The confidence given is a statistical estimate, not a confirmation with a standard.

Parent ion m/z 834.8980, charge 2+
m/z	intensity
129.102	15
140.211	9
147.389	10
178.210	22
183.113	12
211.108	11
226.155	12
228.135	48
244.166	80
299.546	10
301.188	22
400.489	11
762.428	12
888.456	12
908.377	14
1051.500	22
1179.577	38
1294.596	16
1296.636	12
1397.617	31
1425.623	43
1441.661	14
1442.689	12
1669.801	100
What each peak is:
y2 +PK 244.166
y7 888.456
y8 +Y 1051.500
y9 +Q 1179.577
y10 +D 1294.596
y11 +F 1441.661
b2 +LN 228.135
b11 1425.623
y1-H2O 129.102
y2-H2O 226.155
b2-NH3 211.108
Putative peptide: LNFDQYTEREEPK
Assignment confidence: very strong, 99%
Mass error: +1.4 ppm | Intensity explained: 53% | Bond coverage: 6 of 12 | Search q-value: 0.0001

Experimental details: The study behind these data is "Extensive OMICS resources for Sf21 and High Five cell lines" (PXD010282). Species listed for the study: Spodoptera frugiperda and Trichoplusia ni. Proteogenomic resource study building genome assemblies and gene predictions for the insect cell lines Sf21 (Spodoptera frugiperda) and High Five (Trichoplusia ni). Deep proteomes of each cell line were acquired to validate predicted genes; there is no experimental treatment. Cleaved with trypsin. These are deconvoluted peaks, so an ion of higher charge, the precursor included, can appear at its 1+ m/z.